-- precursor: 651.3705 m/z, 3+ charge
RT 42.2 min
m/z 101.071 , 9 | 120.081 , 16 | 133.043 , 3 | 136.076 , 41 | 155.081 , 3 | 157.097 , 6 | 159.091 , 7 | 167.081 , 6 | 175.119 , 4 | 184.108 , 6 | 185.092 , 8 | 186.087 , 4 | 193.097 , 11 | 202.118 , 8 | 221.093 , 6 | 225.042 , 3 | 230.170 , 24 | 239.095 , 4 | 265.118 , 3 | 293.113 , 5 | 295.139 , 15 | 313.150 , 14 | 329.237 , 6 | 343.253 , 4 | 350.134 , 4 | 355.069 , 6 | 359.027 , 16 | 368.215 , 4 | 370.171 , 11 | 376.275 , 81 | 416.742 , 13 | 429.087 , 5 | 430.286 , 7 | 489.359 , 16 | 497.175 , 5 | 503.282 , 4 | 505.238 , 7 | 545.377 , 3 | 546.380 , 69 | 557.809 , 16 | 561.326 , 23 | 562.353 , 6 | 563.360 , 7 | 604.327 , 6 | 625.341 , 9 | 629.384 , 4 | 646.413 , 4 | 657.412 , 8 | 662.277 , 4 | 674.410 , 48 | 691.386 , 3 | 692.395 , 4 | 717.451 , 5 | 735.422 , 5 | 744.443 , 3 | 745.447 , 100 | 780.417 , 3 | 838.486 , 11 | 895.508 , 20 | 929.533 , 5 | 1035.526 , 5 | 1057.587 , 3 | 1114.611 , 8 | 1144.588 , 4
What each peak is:
| m/z | ion |
|---|---|
| 101.071 | imm(Q) |
| 136.076 | imm(Y) |
| 157.097 | int. PS-CO |
| 167.081 | int. PS-H2O |
| 185.092 | int. PS |
| 186.087 | int. QG |
| 193.097 | int. GY-CO |
| 221.093 | int. GY |
| 230.170 | tag ion |
| 265.118 | int. YE-CO |
| 293.113 | int. YE |
| 295.139 | int. PSQ-H2O |
| 313.150 | int. PSQ |
| 329.237 | b1 |
| 350.134 | int. GYE |
| 370.171 | int. PSQG |
| 376.275 | y1 |
| 430.286 | b2 |
| 489.359 | y2 |
| 503.282 | y7-H2O²⁺ |
| 546.380 | y3 |
| 561.326 | b3 |
| 604.327 | y9²⁺ |
| 646.413 | a4 |
| 657.412 | y4-H2O |
| 662.277 | int. PSQGYE |
| 674.410 | b4 |
| 717.451 | a5 |
| 745.447 | b5 |
| 838.486 | y5 |
| 895.508 | y6 |
| 929.533 | b7 |
| 1057.587 | b8 |
| 1114.611 | b9 |
Candidate: [TMT6plex]-VTMLAPSQGYEGIK[TMT6plex]
Reliability: secure
Mods: a TMT 6/10/11-plex tag on the N-terminus and a TMT 6/10/11-plex tag on K14
Backbone bonds with an ion: 11 of 13
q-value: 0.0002
Organism: Oceanidesulfovibrio marinus
Neutral mass: 1951.090 Da

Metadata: The sample originates from Oceanidesulfovibrio marinus. The protease used was trypsin. The fragmentation method was HCD, and the measurements were made on Q Exactive Plus.